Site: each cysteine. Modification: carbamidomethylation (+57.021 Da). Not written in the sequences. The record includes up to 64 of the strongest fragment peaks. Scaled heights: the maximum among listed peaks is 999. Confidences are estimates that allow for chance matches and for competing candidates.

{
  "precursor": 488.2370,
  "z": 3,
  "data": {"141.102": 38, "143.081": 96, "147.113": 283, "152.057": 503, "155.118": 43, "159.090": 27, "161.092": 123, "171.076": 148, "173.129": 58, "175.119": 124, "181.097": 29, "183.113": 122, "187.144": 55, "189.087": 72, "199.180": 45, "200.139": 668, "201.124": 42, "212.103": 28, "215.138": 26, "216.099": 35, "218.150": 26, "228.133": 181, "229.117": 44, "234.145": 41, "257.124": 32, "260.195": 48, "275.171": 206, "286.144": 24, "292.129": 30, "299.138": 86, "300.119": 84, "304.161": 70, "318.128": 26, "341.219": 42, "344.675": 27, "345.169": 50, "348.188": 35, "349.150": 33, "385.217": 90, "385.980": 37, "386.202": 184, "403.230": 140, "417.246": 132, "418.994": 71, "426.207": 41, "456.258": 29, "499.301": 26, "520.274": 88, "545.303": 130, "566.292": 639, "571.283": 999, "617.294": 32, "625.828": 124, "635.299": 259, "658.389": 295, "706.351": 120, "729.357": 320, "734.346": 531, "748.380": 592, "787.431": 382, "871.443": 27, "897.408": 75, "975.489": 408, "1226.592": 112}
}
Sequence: LRDADYYYQGAK, 99%
Error: +0.2 ppm
Matched intensity: 47%
Backbone bonds with an ion: 9 of 11
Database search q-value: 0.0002
Source protein: N-alpha-acetyltransferase 16, NatA auxiliary subunit (hpo-29, Q8WTL6)
Location: 557-568
Neutral mass: 1461.689 Da
Stretches of unproven order: L1-D3
Interpreted peaks: 571.283 = b5; 200.139 = y2-H2O; 566.292 = y5; 734.346 = b6; 729.357 = y6; 147.113 = y1; 275.171 = y3; 386.202 = y4-NH3; 403.230 = y4; 706.351 = a6; 385.217 = b3; 897.408 = b7; 201.124 = y2-NH3; 349.150 = internal-YQG; 257.124 = internal-QGA; 456.258 = b4; 218.150 = y2; 286.144 = b5++

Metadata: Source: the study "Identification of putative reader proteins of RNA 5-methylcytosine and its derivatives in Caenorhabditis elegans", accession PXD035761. Derived from Caenorhabditis elegans. Experimental condition: material: whole worm lysate, RNA bait pulldown; time: gravid adult; medium: NGM plates with E. coli HB101. Digestion: trypsin. For these measurements the instrument was Q Exactive. The software merged each recognised isotope cluster into one peak at charge 1.